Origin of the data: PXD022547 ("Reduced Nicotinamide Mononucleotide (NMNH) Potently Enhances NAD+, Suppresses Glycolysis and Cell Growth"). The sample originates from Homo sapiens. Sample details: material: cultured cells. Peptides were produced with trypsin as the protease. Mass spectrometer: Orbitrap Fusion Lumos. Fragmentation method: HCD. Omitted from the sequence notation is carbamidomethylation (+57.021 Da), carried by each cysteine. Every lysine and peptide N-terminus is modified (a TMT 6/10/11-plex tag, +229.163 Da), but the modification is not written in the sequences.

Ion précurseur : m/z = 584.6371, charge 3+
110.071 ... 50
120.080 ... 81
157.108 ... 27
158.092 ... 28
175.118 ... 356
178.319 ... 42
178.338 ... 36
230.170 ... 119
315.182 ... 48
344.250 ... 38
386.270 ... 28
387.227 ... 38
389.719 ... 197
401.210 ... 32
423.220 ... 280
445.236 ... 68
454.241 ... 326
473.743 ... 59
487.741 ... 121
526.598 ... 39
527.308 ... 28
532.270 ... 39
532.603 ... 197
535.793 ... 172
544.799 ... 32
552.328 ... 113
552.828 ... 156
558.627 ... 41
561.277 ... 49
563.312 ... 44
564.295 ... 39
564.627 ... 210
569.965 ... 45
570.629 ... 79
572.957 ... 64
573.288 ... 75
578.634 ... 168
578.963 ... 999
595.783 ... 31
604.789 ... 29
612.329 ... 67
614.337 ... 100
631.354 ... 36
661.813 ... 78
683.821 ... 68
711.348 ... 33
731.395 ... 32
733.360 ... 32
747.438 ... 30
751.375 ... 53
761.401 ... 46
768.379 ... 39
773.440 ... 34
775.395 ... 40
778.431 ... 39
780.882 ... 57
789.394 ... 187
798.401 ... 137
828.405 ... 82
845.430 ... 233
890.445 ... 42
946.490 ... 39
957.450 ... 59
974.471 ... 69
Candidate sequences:
* RGGETDEFSNVRR, near certain, 99%
PTMs: only the fixed ones
Elemental formula: C69[13C]4H119N24[15N]O25
Calculated monoisotopic mass: 1750.8913 Da
Precursor mass error: -1.1 ppm
Share of listed intensity explained: 66%
Species: Homo sapiens
Stretches of unproven order: G2-E4, T5-D6
Fragment ions:
110.071 ... 50 [unknown]
120.080 ... 81 [imm. F]
157.108 ... 27 [y(1)-H2O]
158.092 ... 28 [y(1)-NH3]
175.118 ... 356 [y(1)]
178.319 ... 42 [unknown]
178.338 ... 36 [unknown]
230.170 ... 119 [whole tag]
315.182 ... 48 [b(4)++]
344.250 ... 38 [unknown]
386.270 ... 28 [b(1)]
387.227 ... 38 [unknown]
389.719 ... 197 [y(6)++]
401.210 ... 32 [unknown]
423.220 ... 280 [b(6)++]
445.236 ... 68 [y(7)-H2O++]
454.241 ... 326 [y(7)++]
473.743 ... 59 [unknown]
487.741 ... 121 [b(7)++]
526.598 ... 39 [unknown]
527.308 ... 28 [y(4)-NH3]
532.270 ... 39 [unknown]
532.603 ... 197 [unknown]
535.793 ... 172 [unknown]
544.799 ... 32 [unknown]
552.328 ... 113 [unknown]
552.828 ... 156 [unknown]
558.627 ... 41 [unknown]
561.277 ... 49 [b(8)++]
563.312 ... 44 [unknown]
564.295 ... 39 [unknown]
564.627 ... 210 [unknown]
569.965 ... 45 [unknown]
570.629 ... 79 [unknown]
572.957 ... 64 [unknown]
573.288 ... 75 [unknown]
578.634 ... 168 [p-H2O+++]
578.963 ... 999 [p-NH3+++]
595.783 ... 31 [b(9)-H2O++]
604.789 ... 29 [b(9)++]
612.329 ... 67 [b(4)-NH3]
614.337 ... 100 [y(5)-NH3]
631.354 ... 36 [unknown]
661.813 ... 78 [b(10)++]
683.821 ... 68 [y(12)++]
711.348 ... 33 [b(11)++]
731.395 ... 32 [unknown]
733.360 ... 32 [unknown]
747.438 ... 30 [unknown]
751.375 ... 53 [unknown]
761.401 ... 46 [y(6)-NH3]
768.379 ... 39 [unknown]
773.440 ... 34 [unknown]
775.395 ... 40 [unknown]
778.431 ... 39 [y(6)]
780.882 ... 57 [b(12)-NH3++]
789.394 ... 187 [b(12)++]
798.401 ... 137 [unknown]
828.405 ... 82 [b(6)-NH3]
845.430 ... 233 [b(6)]
890.445 ... 42 [y(7)-NH3]
946.490 ... 39 [unknown]
957.450 ... 59 [b(7)-NH3]
974.471 ... 69 [b(7)]